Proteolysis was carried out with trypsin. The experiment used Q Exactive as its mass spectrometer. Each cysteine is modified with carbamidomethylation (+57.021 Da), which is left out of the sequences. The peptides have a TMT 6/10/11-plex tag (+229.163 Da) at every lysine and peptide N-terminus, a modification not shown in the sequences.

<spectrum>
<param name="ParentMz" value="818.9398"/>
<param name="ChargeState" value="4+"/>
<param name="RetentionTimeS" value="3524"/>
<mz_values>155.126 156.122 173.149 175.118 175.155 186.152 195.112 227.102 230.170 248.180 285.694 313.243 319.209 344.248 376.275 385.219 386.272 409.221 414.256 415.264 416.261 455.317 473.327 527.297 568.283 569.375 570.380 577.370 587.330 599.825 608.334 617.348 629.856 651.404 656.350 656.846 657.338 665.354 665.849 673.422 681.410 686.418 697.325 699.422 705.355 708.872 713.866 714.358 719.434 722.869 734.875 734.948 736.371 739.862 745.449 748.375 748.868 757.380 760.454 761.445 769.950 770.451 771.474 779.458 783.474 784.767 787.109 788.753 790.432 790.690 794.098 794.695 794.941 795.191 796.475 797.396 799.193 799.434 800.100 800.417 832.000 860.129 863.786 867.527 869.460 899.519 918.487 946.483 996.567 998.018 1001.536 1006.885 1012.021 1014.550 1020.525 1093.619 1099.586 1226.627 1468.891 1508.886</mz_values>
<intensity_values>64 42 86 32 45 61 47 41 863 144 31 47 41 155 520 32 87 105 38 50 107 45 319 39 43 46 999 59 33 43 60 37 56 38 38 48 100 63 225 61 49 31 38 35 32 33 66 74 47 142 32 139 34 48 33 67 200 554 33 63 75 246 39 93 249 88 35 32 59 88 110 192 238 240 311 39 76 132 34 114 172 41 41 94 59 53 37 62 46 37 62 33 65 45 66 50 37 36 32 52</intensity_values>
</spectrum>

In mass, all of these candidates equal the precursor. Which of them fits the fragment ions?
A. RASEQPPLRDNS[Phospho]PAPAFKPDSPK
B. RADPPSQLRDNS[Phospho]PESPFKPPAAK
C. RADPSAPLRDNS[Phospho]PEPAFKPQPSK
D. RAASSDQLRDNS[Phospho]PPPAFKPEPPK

D, RAASSDQLRDNS[Phospho]PPPAFKPEPPK. Match counts for b and y ions: 3 for A, 3 for B, 2 for C and 15 for D.

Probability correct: 98%
Annotated peaks:
intact tag	230.170
y3^2+	285.694
y1	376.275
internal LRD	385.219
b1	386.272
b6^2+	409.221
y2-H2O	455.317
y2	473.327
y3	570.380
y6^2+	577.370
b10-H2O^2+	656.350
b10-NH3^2+	656.846
b10^2+	665.354
internal PAFK	673.422
y4-H2O	681.410
y8^2+	686.418
y4	699.422
b11-NH3^2+	713.866
y9^2+	734.948
y10^2+	783.474
y5	796.475
y11^2+	832.000
internal PPPAFK	867.527
internal PAFKPE	899.519
y9	1468.891